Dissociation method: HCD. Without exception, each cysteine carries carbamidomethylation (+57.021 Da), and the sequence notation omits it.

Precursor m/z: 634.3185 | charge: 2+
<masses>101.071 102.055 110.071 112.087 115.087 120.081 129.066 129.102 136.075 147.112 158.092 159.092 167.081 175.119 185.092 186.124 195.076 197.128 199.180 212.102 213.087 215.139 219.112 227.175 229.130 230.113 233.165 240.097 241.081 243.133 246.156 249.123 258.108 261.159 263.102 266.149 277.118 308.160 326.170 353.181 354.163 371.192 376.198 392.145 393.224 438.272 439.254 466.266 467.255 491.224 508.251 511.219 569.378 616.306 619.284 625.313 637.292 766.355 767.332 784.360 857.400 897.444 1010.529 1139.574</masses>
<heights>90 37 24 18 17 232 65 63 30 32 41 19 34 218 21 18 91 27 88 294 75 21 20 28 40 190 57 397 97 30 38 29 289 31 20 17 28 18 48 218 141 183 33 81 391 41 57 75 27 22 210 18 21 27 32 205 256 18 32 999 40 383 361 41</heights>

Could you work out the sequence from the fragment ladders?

The precursor ion at m/z 634.3185 carries charge 2+, so its neutral mass is 1266.622 Da.

y series (read from the C-terminus; start 19.018, water plus a proton):
y1 175.119: +156.101 = R
y2 246.156: +71.037 = A
y3 393.224: +147.068 = F
y4 508.251: +115.027 = D
y5 637.292: +129.041 = E
y6 784.360: +147.068 = F
y7 897.444: +113.084 = L/I
y8 1010.529: +113.085 = L/I
y9 1139.574: +129.045 = E
From the last y ion to the intact peptide (MH+): 128.06 = Q

b-ion ladder, read starting at the N-terminus, from a single proton (1.007):
b2 258.108: +257.101 = a gap, perhaps A + W, or C(+57.02) + P, or E + Q
b3 371.192: +113.084 = L/I

Peptide matched to the spectrum: QELIFEDFAR, computed mass 1266.624 Da. Telling L from I takes more than these masses.

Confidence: 0.99
Peak labels:
m/z 784.360: y6
m/z 240.097: b2-H2O
m/z 393.224: y3
m/z 897.444: y7
m/z 1010.529: y8
m/z 258.108: b2
m/z 637.292: y5
m/z 120.081: imm F
m/z 175.119: y1
m/z 353.181: b3-H2O
m/z 508.251: y4
m/z 625.313: p-H2O++
m/z 230.113: a2
m/z 371.192: b3
m/z 354.163: b3-NH3
m/z 241.081: b2-NH3
m/z 101.071: a1
m/z 199.180: int. LI-CO
m/z 392.145: int. FED
m/z 466.266: b4-H2O
m/z 233.165: int. IF-CO
m/z 1139.574: y9
m/z 158.092: y1-NH3
m/z 229.130: y2-NH3
m/z 857.400: b7-H2O
m/z 246.156: y2
m/z 102.055: imm E
m/z 376.198: y3-NH3
m/z 619.284: y5-H2O
m/z 767.332: y6-NH3
m/z 261.159: int. IF
m/z 243.133: int. EL
m/z 249.123: int. FE-CO
m/z 227.175: int. LI
m/z 277.118: int. FE
m/z 491.224: y4-NH3
m/z 215.139: int. EL-CO
m/z 219.112: int. FA
m/z 263.102: int. DF
m/z 766.355: y6-H2O
m/z 112.087: imm R-NH3